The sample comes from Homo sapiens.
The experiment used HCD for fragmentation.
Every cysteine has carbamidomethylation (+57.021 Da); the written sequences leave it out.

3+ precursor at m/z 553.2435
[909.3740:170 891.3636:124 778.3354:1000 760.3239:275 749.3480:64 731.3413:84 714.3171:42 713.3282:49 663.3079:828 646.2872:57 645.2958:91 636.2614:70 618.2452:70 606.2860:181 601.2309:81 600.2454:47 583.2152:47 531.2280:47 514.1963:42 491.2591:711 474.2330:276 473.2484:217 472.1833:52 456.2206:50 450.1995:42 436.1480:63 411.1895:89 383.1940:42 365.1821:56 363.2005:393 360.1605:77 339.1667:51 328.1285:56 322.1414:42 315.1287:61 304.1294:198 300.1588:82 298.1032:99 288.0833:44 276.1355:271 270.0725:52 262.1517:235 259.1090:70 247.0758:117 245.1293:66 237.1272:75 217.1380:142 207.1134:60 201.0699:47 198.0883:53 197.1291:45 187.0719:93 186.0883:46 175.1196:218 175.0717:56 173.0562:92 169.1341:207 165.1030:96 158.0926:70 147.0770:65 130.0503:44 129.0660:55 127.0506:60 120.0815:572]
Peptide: SSFQGELMDGDQTSR
How sure: almost certain, 99%
Not ruled out: n/a
Bonds covered: 12 of 14 | Observed mass: 1656.709 Da
What each peak is:
175.12	y1
262.15	y2
363.20	y3
491.26	y4
606.29	y5
663.31	y6
778.34	y7
909.37	y8
175.07	b2
322.14	b3
450.20	b4
636.26	b6
749.35	b7
158.09	y1-NH3
473.25	y4-H2O
474.23	y4-NH3
237.13	y4-H2O^2+
645.30	y6-H2O
646.29	y6-NH3
760.32	y7-H2O
891.36	y8-H2O
304.13	b3-H2O
731.34	b7-H2O
147.08	a2
173.06	int(DG)
186.09	int(QG)
187.07	int(GE)
247.08	int(MD)
276.14	int(FQ)
288.08	int(DGD)
300.16	int(GEL)
315.13	int(QGE)
360.16	int(LMD)
120.08	imm F